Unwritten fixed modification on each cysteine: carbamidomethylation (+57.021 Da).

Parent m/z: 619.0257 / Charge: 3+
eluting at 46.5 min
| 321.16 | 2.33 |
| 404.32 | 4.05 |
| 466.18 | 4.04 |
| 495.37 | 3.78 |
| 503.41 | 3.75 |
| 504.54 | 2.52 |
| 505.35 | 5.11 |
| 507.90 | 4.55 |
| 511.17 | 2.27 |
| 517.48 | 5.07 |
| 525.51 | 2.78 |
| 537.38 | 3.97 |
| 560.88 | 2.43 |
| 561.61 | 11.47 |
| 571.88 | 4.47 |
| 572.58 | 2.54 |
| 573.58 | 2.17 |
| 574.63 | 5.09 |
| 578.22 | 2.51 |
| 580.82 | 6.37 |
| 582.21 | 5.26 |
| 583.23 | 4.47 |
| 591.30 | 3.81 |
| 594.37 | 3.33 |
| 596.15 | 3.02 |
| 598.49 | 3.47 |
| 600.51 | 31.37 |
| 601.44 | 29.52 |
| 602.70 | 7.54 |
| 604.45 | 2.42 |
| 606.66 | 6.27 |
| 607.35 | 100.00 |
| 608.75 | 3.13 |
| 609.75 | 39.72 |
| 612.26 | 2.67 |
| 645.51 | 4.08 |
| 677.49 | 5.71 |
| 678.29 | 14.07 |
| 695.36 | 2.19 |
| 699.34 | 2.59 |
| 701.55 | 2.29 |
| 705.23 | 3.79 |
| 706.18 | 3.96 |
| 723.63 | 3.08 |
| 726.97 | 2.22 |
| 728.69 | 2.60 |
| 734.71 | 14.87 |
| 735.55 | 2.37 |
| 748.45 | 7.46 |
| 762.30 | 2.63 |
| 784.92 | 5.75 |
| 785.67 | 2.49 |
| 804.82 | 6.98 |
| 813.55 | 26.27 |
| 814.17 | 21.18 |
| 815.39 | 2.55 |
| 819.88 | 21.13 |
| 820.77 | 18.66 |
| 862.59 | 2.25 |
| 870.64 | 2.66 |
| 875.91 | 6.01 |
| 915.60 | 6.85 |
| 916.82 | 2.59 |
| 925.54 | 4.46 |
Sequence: NNGTLLVQSLHGVFKVK as its M+1 isotope
Confidence: high, 99%
Modifications: none | Elemental formula: C84H140N24O23 | Theoretical neutral mass: 1853.0523 Da | Backbone bonds with an ion: 4 of 16 | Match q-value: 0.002 | Observed mass: 1854.055 Da (M+1 peak) | Stretches of unproven order: G3-T4, L6-H11, G12-K17
Peak labels: 813.55: y15++; 734.71: y13++; 678.29: y12++; 677.49: y6

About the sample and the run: Enzyme used for proteolysis: trypsin. Data were collected with CID fragmentation on LTQ Orbitrap. The fragment scans are low resolution (about ±0.5 m/z).